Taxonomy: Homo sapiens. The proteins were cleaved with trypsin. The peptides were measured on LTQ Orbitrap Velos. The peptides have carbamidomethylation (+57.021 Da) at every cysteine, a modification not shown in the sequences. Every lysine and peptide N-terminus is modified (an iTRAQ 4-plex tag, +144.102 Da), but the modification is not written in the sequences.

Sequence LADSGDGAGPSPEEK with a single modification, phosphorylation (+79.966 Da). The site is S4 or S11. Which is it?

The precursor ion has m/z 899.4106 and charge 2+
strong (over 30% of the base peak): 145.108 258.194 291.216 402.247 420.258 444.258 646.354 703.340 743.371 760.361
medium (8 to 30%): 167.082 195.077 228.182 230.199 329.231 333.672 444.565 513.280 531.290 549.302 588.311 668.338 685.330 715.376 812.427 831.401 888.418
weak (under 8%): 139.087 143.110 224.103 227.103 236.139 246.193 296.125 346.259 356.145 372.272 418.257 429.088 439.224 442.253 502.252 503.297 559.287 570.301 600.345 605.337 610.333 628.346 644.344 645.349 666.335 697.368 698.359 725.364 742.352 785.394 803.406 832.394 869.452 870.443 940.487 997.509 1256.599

Agreement with b6 at 703.340, b7 at 760.361 and b8 at 831.401 is found for S11 but not for S4. The modification is on S11: LADSGDGAGPS(ph)PEEK.

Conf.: 99%
Matched peaks: whole tag at 145.108 | int. PE at 227.103 | a1 at 230.199 | b1 at 258.194 | y1 at 291.216 | b2 at 329.231 | int. PEE at 356.145 | y2-H2O at 402.247 | y2 at 420.258 | b3 at 444.258 | a4 at 503.297 | b4-H2O at 513.280 | b4 at 531.290 | y3 at 549.302 | b5-H2O at 570.301 | b5 at 588.311 | y4-H2O at 628.346 | y4 at 646.354 | b6-H2O at 685.330 | b6 at 703.340 | y5-H3PO4 at 715.376 | b7-H2O at 742.352 | b7 at 760.361 | a8 at 803.406 | y6-H3PO4 at 812.427 | b8 at 831.401 | y7-H3PO4 at 869.452 | b9 at 888.418 | y8-H3PO4 at 940.487 | y9-H3PO4 at 997.509 | y12-H3PO4 at 1256.599